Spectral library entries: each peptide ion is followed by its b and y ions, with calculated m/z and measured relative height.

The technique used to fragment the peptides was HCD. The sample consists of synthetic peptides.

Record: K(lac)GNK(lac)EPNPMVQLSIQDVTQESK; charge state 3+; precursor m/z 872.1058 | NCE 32
147.113: 40 (y1); 182.097: 2 (y3++); 234.145: 31 (y2); 246.127: 9 (y4++); 258.145: 20 (b2); 363.187: 14 (y3);
372.188: 15 (b3); 399.703: 10 (b6++); 456.725: 74 (b7++); 467.727: 6 (y8++); 491.246: 38 (y4); 505.251: 73 (b8++);
524.269: 29 (y9++); 570.771: 18 (b9++); 592.294: 28 (y5); 620.306: 17 (b10++); 624.328: 3 (y11++); 684.335: 23 (b11++);
691.362: 31 (y6); 701.346: 97 (b5); 806.389: 44 (y7); 851.938: 20 (y15++); 912.442: 100 (b7); 934.448: 50 (y8);
957.485: 17 (y17++); 1022.007: 4 (y18++); 1047.532: 24 (y9); 1134.564: 75 (y10); 1140.535: 12 (b9); 1234.602: 6 (b21++);
1239.604: 19 (b10); 1247.648: 24 (y11); 1367.662: 6 (b11); 1375.706: 5 (y12); 1474.775: 8 (y13); 1567.778: 4 (b13);
1680.863: 4 (b14); 1808.921: 2 (b15)

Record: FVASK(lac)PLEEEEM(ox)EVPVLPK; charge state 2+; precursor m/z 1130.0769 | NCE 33
147.113: 20 (y1); 244.166: 100 (y2); 247.144: 65 (b2); 318.181: 35 (b3); 357.250: 31 (y3); 456.318: 11 (y4);
553.371: 95 (y5); 827.916: 22 (y14++); 1057.560: 14 (y9); 1315.645: 17 (y11); 1654.824: 52 (y14)

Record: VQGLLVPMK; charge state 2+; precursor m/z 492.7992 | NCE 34
147.113: 16 (y1); 228.134: 17 (b2); 278.153: 6 (y2); 285.156: 6 (b3); 294.183: 2 (y5++); 375.206: 100 (y3);
474.274: 13 (y4); 587.359: 6 (y5); 700.443: 3 (y6); 757.464: 24 (y7)

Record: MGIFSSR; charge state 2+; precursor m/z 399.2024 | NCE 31
175.119: 8 (y1); 189.069: 35 (b2); 248.629: 3 (y4++); 262.151: 5 (y2); 302.153: 9 (b3); 305.171: 2 (y5++);
349.183: 26 (y3); 496.251: 99 (y4); 609.336: 26 (y5); 666.357: 100 (y6)

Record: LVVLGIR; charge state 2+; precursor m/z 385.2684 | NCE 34
175.119: 32 (y1); 213.160: 43 (b2); 312.228: 3 (b3); 345.224: 25 (y3); 458.309: 41 (y4); 557.377: 100 (y5);
656.445: 18 (y6)

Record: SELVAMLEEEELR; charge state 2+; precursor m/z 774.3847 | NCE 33
175.119: 17 (y1); 217.082: 66 (b2); 288.203: 10 (y2); 330.166: 51 (b3); 417.246: 6 (y3); 429.234: 7 (b4);
500.271: 5 (b5); 546.288: 9 (y4); 631.312: 2 (b6); 675.331: 16 (y5); 804.373: 31 (y6); 917.457: 40 (y7);
1048.498: 53 (y8); 1119.535: 100 (y9); 1218.604: 30 (y10); 1331.688: 9 (y11)

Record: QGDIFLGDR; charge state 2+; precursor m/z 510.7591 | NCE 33
175.119: 66 (y1); 186.087: 4 (b2); 290.146: 2 (y2); 301.114: 5 (b3); 304.164: 7 (y5++); 347.167: 28 (y3);
460.251: 33 (y4); 607.320: 56 (y5); 674.351: 100 (b6); 720.404: 10 (y6); 835.431: 16 (y7); 892.452: 10 (y8)

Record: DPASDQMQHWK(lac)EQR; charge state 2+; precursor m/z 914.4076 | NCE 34
175.119: 29 (y1); 213.087: 40 (b2); 284.124: 41 (b3); 303.178: 54 (y2); 371.156: 29 (b4); 432.220: 37 (y3);
486.183: 17 (b5); 542.270: 8 (y7++); 607.790: 5 (y8++); 614.242: 25 (b6); 632.336: 59 (y4); 671.820: 4 (y9++);
729.333: 4 (y10++); 745.282: 17 (b7); 772.849: 26 (y11++); 808.368: 12 (y12++); 818.416: 100 (y5); 856.894: 62 (y13++);
873.341: 8 (b8); 955.474: 100 (y6); 1010.400: 9 (b9); 1083.533: 65 (y7); 1196.479: 7 (b10); 1214.573: 44 (y8);
1342.632: 24 (y9); 1396.595: 4 (b11); 1457.659: 21 (y10); 1525.638: 3 (b12); 1544.691: 32 (y11); 1615.728: 13 (y12)

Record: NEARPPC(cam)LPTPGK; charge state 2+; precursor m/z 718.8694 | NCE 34
147.113: 23 (y1); 204.134: 18 (y2); 244.093: 7 (b2); 301.187: 100 (y3); 402.235: 5 (y4); 413.187: 3 (b7++);
469.729: 4 (b8++); 471.231: 21 (b4); 499.287: 7 (y5); 597.327: 6 (y11++); 825.367: 8 (b7); 869.455: 3 (y8);
938.451: 42 (b8); 966.508: 13 (y9); 1035.504: 7 (b9); 1136.552: 64 (b10); 1193.646: 3 (y11); 1290.626: 4 (b12)

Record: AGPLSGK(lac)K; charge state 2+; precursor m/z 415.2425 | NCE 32
129.066: 11 (b2); 147.113: 19 (y1); 226.119: 18 (b3); 302.687: 3 (y5++); 339.203: 2 (b4); 347.229: 58 (y2);
351.213: 100 (y6++); 379.724: 8 (y7++); 404.250: 13 (y3); 426.235: 5 (b5); 491.282: 69 (y4); 604.366: 32 (y5);
701.419: 18 (y6); 758.441: 9 (y7)

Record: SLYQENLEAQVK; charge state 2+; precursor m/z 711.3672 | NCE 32
147.113: 35 (y1); 201.123: 86 (b2); 246.181: 31 (y2); 344.205: 3 (y6++); 364.187: 26 (b3); 374.240: 18 (y3);
445.277: 57 (y4); 492.245: 5 (b4); 529.777: 10 (y9++); 574.320: 48 (y5); 611.309: 7 (y10++); 621.288: 7 (b5);
667.851: 2 (y11++); 687.404: 21 (y6); 735.331: 2 (b6); 801.446: 57 (y7); 848.415: 9 (b7); 930.489: 100 (y8);
977.457: 5 (b8); 1048.495: 1 (b9); 1058.548: 40 (y9); 1221.611: 42 (y10)

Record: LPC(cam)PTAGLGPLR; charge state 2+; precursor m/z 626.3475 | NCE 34
175.119: 20 (y1); 211.144: 11 (b2); 371.175: 12 (b3); 385.256: 1 (y3); 441.264: 5 (y9++); 442.277: 6 (y4);
521.279: 11 (y10++); 555.361: 3 (y5); 569.805: 10 (y11++); 612.383: 13 (y6); 683.420: 9 (y7); 784.468: 10 (y8);
881.520: 100 (y9); 1041.551: 34 (y10); 1138.604: 5 (y11)

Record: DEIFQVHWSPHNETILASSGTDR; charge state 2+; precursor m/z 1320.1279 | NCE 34
175.119: 64 (y1); 245.077: 65 (b2); 358.161: 100 (b3); 505.229: 29 (b4); 622.279: 20 (y6); 633.288: 32 (b5);
869.415: 33 (b7); 1497.729: 45 (y14); 1584.761: 29 (y15)

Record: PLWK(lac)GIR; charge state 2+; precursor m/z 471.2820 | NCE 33
175.119: 13 (y1); 211.144: 18 (b2); 273.174: 1 (y4++); 288.203: 2 (y2); 345.224: 15 (y3); 366.214: 3 (y5++);
397.223: 3 (b3); 422.756: 1 (y6++); 545.341: 26 (y4); 597.340: 1 (b4); 654.361: 1 (b5); 731.420: 100 (y5);
844.504: 53 (y6)